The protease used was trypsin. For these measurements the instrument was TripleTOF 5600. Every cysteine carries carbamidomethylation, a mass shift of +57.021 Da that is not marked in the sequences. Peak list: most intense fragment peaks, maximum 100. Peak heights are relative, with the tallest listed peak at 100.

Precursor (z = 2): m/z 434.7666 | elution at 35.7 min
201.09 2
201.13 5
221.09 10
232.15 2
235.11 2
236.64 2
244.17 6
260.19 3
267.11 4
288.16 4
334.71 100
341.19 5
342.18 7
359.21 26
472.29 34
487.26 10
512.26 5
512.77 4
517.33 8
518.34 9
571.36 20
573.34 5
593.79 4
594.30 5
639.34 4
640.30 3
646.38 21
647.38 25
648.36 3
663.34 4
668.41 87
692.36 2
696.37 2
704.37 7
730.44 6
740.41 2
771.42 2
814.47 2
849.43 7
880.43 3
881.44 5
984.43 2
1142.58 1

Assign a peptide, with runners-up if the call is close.
TVPVIPSR
Match probability: 98%
Not ruled out: nothing close

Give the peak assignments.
{"y6^2": 334.71, "y6": 668.41, "y4": 472.29, "y3": 359.21, "y5": 571.36, "y3-NH3": 342.18, "y4^2": 236.64}